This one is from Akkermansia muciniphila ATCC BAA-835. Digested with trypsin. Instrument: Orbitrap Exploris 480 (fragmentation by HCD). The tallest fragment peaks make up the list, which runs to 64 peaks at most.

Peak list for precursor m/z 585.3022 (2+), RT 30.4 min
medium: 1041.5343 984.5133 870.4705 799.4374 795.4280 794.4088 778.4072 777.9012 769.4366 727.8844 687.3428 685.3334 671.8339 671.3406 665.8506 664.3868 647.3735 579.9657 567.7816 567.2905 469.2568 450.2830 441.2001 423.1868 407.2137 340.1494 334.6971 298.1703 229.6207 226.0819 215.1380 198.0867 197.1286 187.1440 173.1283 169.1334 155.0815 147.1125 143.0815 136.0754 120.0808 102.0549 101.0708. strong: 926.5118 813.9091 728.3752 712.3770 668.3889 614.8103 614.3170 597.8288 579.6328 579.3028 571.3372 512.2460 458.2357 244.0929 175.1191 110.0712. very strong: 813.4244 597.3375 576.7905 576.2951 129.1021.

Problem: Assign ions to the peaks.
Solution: 101.0708 (a1); 120.0808 (immonium F); 129.1021 (y1-H2O); 147.1125 (y1); 226.0819 (b2-H2O); 244.0929 (b2); 340.1494 (b3-NH3); 407.2137 (y6 2+); 441.2001 (b4-NH3); 450.2830 (y3); 512.2460 (b8 2+); 576.2951 (prec-H2O 2+); 576.7905 (prec-NH3 2+); 712.3770 (y5); 813.4244 (y6); 926.5118 (y7); 1041.5343 (y8)

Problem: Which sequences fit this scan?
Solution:
  QDLTDFFRK | high

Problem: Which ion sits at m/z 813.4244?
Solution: The peak at m/z 813.4244 comes from y6, that is, the last 6 residues (TDFFRK), charge 1+.

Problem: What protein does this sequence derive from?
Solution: Putative lipoprotein (Amuc_2001, B2UP41), residues 528 to 536.

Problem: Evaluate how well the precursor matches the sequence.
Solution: From the calculated m/z, 585.3011, an error of +1.9 ppm follows.